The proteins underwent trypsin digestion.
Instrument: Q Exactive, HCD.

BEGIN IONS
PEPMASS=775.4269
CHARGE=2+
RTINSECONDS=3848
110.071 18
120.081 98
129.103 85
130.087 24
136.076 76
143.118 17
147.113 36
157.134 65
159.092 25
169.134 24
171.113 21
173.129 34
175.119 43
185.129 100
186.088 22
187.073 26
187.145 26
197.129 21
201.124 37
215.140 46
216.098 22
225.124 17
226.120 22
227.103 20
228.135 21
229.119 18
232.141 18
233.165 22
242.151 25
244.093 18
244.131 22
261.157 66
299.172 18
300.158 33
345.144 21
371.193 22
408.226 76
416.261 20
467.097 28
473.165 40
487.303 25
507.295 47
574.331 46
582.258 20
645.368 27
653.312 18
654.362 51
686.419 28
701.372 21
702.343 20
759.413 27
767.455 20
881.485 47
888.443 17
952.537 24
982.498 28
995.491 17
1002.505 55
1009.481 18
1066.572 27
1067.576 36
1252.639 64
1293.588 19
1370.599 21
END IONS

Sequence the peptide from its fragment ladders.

Given a precursor m/z of 775.4269 and a charge of 2+, the neutral mass equals 1548.839 Da.

Beginning at water plus a proton (19.018), read the y ions from the C-terminus:
y1 147.113: +128.095 = K
y2 261.157: +114.044 = N
y3 408.226: +147.069 = F
y4 507.295: +99.069 = V
y5 654.362: +147.067 = F
y6 767.455: +113.093 = L/I
y7 881.485: +114.030 = N
y8 952.537: +71.052 = A
y9 1066.572: +114.035 = N
y 1252.639: +186.067 = maybe W, or A + D, or E + G; order not shown
Beyond the last y ion, up to the whole peptide (MH+): 297.21 = an unresolved gap

These steps get as far as {297.21}{186.067}NANLFVFNK, leaving the gaps open. L = Leu or Ile.

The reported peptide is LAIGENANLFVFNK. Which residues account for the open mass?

297.21: LAI, 297.205 by calculation
186.067: GE, 186.064 by calculation
Total: 1548.830 Da calculated, 1548.839 Da from the precursor.

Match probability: 90%
What each peak is:
mz,ion
185.129,b2
120.081,immonium F
129.103,y1-H2O
408.226,y3
261.157,y2
157.134,a2
1252.639,y11
654.362,y5
881.485,y7
507.295,y4
147.113,y1
300.158,int. IGE
1066.572,y9
242.151,int. AIG
130.087,y1-NH3
952.537,y8
371.193,int. AIGE
244.131,y2-NH3
767.455,y6
299.172,int. ANL